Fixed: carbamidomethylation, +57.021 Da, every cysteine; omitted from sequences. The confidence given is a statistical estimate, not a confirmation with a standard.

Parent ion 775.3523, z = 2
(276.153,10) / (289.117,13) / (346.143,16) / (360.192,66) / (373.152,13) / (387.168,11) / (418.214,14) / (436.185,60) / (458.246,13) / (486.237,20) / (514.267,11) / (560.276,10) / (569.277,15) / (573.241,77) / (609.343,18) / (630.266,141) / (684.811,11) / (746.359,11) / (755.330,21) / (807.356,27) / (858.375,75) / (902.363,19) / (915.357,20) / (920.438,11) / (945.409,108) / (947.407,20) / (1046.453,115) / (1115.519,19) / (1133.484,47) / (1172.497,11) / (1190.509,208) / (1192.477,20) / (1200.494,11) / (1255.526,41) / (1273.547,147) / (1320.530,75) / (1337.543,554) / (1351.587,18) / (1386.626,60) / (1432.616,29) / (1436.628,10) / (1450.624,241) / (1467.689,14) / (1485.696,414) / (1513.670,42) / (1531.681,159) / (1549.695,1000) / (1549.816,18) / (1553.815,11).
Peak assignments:
mz,ion
276.153,y2 +EK
436.185,y3 +C
573.241,y4 +H
630.266,y5 +G
858.375,y7 +DL
945.409,y8 +S
1046.453,y9 +T
1133.484,y10 +S
1190.509,y11 +G
1337.543,y12 +M[Oxidation]
1450.624,y13 +L
360.192,b3 +VLM[Oxidation]
807.356,b8
920.438,b9 +L
1172.497,y11-H2O
1273.547,y12-CH4SO
1386.626,y13-CH4SO
1432.616,y13-H2O
486.237,b5-H2O
1549.695,precursor
Best candidate: VLM[Oxidation]GSTSDLGHCEK (confidence 0.99)
Calculated mass: 1548.6912 Da
Cleavages seen: 12 of 13
Observed mass: 1548.690 Da
Cleavage: one end was not made by the enzyme
Order taken from the database: E13-K14

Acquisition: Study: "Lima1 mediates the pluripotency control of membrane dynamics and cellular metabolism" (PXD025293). Sampled organism(s): Mus musculus. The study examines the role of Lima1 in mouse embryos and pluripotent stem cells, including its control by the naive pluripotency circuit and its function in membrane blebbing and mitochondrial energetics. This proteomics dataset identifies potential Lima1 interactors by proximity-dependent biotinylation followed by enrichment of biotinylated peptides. Proximity-biotinylated lysates (1 mg) digested with LysC/trypsin; biotinylated peptides enriched with anti-biotin antibody beads; C18 Stage tips; nanoElute C18 90 min gradient; timsTOF Pro positive mode PASEF. Cleaved with trypsin. The spectra were recorded on timsTOF Pro. The software merged each recognised isotope cluster into one peak at charge 1.